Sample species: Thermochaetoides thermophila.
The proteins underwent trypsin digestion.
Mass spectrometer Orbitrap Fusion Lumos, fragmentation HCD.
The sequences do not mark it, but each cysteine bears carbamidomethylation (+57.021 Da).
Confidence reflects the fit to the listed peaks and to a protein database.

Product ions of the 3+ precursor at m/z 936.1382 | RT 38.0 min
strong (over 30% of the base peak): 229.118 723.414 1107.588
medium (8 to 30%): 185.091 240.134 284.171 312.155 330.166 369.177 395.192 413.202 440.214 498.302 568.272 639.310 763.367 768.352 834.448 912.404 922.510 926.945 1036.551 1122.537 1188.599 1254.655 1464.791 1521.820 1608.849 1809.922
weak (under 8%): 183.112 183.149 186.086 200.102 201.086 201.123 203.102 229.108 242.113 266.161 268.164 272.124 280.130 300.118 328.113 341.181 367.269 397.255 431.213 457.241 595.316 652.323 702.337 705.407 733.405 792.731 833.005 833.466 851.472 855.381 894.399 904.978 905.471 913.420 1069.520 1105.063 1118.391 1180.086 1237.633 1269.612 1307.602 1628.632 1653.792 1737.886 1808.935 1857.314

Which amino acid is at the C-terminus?
Lysine (K).

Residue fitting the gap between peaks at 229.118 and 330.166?
They sit 101.048 apart, and that matches threonine (T) (residue mass 101.048).

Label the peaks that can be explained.
y2 +HK 284.171
y3 +L 397.255
y4 +T 498.302
y6 +PQ 723.414
y7 +Q 851.472
y8 +A 922.510
y9 +N 1036.551
y10 +A 1107.588
y11 +F 1254.655
y13 +PL 1464.791
y14 +G 1521.820
y15 +S 1608.849
y16 +E 1737.886
y17 +A 1808.935
y23++ 1188.599
b2 +ID 229.118
b3 +T 330.166
b4 +T 431.213
b11 1069.520
y2-H2O 266.161
y6-H2O 705.407
y7-H2O 833.466
y7-NH3 834.448
y11-NH3 1237.633
y23-NH3++ 1180.086
b3-H2O 312.155
b4-H2O 413.202
b7-H2O 652.323
a2 201.123
int(TT-H2O) 185.091
int(AN) 186.086
int(AQ) 200.102
int(AE) 201.086
int(TT) 203.102
int(PAA) 240.134
int(SGP) 242.113
int(GPL) 268.164
int(AAE) 272.124
int(TPAA) 341.181
int(PAAE) 369.177
int(PAAEA) 440.214
int(PAAEAQ) 568.272

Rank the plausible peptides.
IDTTPAAEAQAESGPLFANAQPQTLHK
Match confidence: confident
Alternative assignments: none in contention

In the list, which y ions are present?
y2, y3, y4, y6, y7, y8, y9, y10, y11, y13, y14, y15, y16, y17 and y23.

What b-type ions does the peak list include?
b2, b3, b4 and b11.

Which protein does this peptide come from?
Endoplasmic reticulum lectin (CTHT_0000800, G0RYW4, Chaetomium thermophilum), residues 342 to 368.

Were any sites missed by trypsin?
No.